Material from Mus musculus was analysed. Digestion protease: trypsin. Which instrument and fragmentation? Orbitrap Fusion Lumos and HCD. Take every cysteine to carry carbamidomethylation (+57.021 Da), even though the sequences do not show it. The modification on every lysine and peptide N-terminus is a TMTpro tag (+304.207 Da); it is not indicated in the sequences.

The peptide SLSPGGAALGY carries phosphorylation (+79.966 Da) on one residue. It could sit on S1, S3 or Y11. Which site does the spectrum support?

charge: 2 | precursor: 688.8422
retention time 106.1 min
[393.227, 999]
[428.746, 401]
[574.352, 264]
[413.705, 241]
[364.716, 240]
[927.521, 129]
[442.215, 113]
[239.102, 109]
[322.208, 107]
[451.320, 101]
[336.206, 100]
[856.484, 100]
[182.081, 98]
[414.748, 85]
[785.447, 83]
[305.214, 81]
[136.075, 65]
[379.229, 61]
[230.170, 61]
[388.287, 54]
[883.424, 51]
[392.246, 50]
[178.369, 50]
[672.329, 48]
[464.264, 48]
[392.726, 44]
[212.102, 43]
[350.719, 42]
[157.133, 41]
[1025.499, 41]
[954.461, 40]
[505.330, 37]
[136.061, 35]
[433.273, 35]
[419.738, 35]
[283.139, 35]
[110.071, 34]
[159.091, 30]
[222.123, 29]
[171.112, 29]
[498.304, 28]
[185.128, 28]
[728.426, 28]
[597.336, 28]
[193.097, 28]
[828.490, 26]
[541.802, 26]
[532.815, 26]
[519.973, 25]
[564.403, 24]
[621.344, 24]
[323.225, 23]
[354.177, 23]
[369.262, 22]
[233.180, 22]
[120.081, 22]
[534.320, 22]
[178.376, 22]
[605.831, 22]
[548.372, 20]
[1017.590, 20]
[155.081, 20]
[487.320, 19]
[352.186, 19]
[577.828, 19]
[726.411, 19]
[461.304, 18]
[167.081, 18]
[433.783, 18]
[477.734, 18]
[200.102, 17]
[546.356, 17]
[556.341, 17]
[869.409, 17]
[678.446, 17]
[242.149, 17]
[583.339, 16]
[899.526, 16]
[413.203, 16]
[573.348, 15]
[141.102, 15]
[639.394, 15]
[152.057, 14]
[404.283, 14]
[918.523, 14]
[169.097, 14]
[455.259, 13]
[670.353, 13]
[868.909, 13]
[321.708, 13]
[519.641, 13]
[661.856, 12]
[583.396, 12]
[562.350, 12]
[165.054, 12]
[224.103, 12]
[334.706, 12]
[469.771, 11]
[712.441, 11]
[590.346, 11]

Position of the modification: S3. Written out: SLS[+79.9663]PGGAALGY. The observation of b1 at 392.246 and b2 at 505.330 is consistent with S3 and inconsistent with S1. The ions y1 at 182.081, y2 at 239.102 and b6 at 883.424 fit S3 and not Y11.

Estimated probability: 0.99
Fragment assignments:
y1 182.08
y2 239.10
y3 352.19
b1 392.25
b2 505.33
b3 672.33
b6 883.42
b7 954.46
b8 1025.50
b2-H2O 487.32
b3-H3PO4 574.35
b5-H3PO4 728.43
b6-H3PO4 785.45
b7-H3PO4 856.48
b8-H3PO4 927.52
internal GAA 200.10
internal PGG 212.10
internal ALG 242.15
internal PGGA 283.14
internal PGGAA 354.18
immonium Y 136.08
whole tag 305.21